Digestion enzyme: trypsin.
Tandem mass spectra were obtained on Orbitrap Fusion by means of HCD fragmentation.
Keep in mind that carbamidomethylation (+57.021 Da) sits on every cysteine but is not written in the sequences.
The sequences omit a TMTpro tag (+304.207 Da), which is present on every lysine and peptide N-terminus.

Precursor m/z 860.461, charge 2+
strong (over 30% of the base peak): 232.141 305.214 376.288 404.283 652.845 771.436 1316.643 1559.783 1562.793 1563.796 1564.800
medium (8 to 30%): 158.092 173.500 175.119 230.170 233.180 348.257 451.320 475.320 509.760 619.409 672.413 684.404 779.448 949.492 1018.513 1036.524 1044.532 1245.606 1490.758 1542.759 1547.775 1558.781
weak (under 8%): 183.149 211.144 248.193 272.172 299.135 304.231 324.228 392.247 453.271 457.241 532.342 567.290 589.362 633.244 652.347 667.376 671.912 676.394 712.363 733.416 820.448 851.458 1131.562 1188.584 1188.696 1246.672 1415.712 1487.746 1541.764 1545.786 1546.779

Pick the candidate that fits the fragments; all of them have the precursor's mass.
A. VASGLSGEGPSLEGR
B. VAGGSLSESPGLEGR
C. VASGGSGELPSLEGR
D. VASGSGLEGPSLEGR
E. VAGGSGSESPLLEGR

(E)
Matched b and y ions by option: 8 for A, 14 for B, 13 for C, 8 for D and 18 for E.

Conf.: secure, 99%
Ion assignments:
| m/z | ion |
|---|---|
| 158.092 | y1-NH3 |
| 175.119 | y1 |
| 183.149 | int. PL-CO |
| 211.144 | int. PL |
| 232.141 | y2 |
| 305.214 | tag ion |
| 324.228 | int. PLL |
| 376.288 | a1 |
| 404.283 | b1 |
| 453.271 | int. PLLE |
| 457.241 | y4-NH3 |
| 475.320 | b2 |
| 532.342 | b3 |
| 589.362 | b4 |
| 667.376 | y6-NH3 |
| 676.394 | b5 |
| 684.404 | y6 |
| 733.416 | b6 |
| 771.436 | y7 |
| 820.448 | b7 |
| 851.458 | parent-H2O++ |
| 949.492 | b8 |
| 1018.513 | b9-H2O |
| 1036.524 | b9 |
| 1044.532 | y10 |
| 1131.562 | y11 |
| 1188.584 | y12 |
| 1245.606 | y13 |
| 1316.643 | y14 |